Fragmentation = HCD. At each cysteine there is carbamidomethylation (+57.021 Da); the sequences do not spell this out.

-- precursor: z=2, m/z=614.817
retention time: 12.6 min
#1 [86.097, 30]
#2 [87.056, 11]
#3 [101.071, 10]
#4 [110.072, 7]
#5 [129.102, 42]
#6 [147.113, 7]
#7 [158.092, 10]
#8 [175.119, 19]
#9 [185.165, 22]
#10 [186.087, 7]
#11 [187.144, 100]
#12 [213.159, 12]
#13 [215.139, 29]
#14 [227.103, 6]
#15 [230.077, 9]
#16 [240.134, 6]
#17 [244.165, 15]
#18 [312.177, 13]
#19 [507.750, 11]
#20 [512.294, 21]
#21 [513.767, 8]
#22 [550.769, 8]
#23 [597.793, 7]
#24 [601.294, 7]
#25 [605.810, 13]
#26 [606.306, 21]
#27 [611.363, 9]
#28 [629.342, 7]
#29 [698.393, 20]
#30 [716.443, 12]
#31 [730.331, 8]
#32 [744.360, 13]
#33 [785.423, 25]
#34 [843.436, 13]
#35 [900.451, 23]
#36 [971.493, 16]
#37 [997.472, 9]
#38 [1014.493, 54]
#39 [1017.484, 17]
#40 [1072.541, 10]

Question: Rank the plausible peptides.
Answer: TLNDSSVTVHR, near certain, 99%

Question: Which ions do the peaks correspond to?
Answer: imm. L/I at 86.097 | imm. N at 87.056 | imm. H at 110.072 | y(1)-NH3 at 158.092 | y(1) at 175.119 | a(2) at 187.144 | b(2) at 215.139 | internal ND at 230.077 | y(2) at 312.177 | y(9)++ at 507.750 | y(4) at 512.294 | parent-H2O++ at 605.810 | parent-NH3++ at 606.306 | y(5) at 611.363 | y(6) at 698.393 | y(7) at 785.423 | y(8) at 900.451 | y(9)-NH3 at 997.472 | y(9) at 1014.493